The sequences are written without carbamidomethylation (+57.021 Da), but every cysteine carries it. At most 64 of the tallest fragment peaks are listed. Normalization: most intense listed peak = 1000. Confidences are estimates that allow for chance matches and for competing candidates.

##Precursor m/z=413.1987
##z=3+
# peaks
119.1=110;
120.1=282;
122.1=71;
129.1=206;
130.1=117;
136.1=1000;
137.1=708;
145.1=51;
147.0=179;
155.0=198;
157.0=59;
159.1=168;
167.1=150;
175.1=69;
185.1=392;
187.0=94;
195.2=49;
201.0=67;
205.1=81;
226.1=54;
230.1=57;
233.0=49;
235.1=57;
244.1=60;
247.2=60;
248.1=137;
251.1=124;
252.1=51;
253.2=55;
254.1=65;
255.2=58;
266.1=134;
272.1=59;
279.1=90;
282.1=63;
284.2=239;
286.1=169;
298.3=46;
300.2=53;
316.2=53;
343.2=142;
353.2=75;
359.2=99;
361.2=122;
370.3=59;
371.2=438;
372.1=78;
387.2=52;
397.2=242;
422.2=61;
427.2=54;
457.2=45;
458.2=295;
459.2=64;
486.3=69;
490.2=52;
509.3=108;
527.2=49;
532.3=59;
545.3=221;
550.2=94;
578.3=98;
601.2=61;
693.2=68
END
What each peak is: 136.1 = immonium Y; 371.2 = y3; 185.1 = y1; 458.2 = y4; 397.2 = b3-H2O; 284.2 = y2; 545.3 = y5; 167.1 = y1-H2O; 266.1 = y2-H2O; 578.3 = b4; 550.2 = a4; 372.1 = y3+i; 353.2 = y3-H2O; 693.2 = b5; 459.2 = y4+i; 282.1 = b2-H2O; 272.1 = a2; 300.2 = b2; 387.2 = a3
Ranked matches:
- K(+8)YDYDSSSVR(+10) (confidence 99%)
Mods: a heavy SILAC label on K1 and a heavy SILAC label on R10
Monoisotopic mass: 1236.5741 Da
Precursor error: +0.1 ppm
Backbone bonds with an ion: 7 of 9
Source protein: Protein Niban 2 (NIBAN2, Q96TA1)
Residues: 479-488
Neutral mass: 1236.574 Da
Residues whose order the peaks leave open: K1-Y2, D3-Y4

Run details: Origin (species): Homo sapiens. Spectra from Orbitrap Fusion. MS2 resolution: low (0.5 m/z tolerance).